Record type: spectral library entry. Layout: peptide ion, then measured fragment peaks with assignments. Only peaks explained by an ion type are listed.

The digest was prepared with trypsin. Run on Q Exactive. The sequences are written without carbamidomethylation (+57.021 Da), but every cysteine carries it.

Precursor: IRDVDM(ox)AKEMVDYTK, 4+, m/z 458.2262
m/z:102.055, rel:7.42, assignment:Imm-E
m/z:104.053, rel:9.94, assignment:Imm-M
m/z:129.103, rel:100.00, assignment:y1-H2O
m/z:130.087, rel:29.79, assignment:y1-NH3
m/z:136.076, rel:46.04, assignment:Imm-Y
m/z:147.113, rel:28.64, assignment:y1
m/z:230.150, rel:4.26, assignment:y2-H2O
m/z:248.161, rel:14.48, assignment:y2
m/z:253.166, rel:4.77, assignment:b2-NH3
m/z:270.193, rel:3.21, assignment:b2
m/z:385.220, rel:10.18, assignment:b3
m/z:411.224, rel:3.04, assignment:y3
m/z:526.252, rel:5.82, assignment:y4
m/z:537.766, rel:6.92, assignment:b9²⁺
m/z:599.317, rel:18.08, assignment:b5
m/z:789.399, rel:5.91, assignment:a7
m/z:817.389, rel:3.46, assignment:b7
m/z:1010.525, rel:12.59, assignment:b9-CH4SO
Estimated probability: 98%